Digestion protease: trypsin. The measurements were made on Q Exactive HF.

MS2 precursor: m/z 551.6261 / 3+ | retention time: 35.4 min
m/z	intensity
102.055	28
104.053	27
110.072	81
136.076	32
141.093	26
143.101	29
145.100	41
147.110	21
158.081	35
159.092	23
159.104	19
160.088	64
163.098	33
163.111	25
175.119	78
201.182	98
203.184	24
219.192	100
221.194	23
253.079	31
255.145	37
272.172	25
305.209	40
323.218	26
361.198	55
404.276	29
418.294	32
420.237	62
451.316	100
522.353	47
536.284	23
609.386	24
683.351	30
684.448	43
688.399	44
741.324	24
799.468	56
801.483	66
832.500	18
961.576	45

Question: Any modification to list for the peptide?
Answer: Yes, the peptide is modified: an iTRAQ 8-plex tag on K12.

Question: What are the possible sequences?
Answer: EHGLVFMETSAK[iTRAQ8plex]
Match confidence: secure, 99%

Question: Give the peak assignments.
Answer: 451.316 -> y1 +K[iTRAQ8plex], 522.353 -> y2 +A, 609.386 -> y3 +S, 420.237 -> y5^2 +ET, 536.284 -> b5, 683.351 -> b6 +F, 102.055 -> a1, 104.053 -> imm M, 110.072 -> imm H

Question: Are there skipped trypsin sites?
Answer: Zero.

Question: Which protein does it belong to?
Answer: Ras-related protein Rab-2A (C7M84_021806, A0A3R7LR38), residues 94 to 105.

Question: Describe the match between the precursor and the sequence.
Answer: The deviation from the calculated m/z of 551.6255 is +1.1 ppm.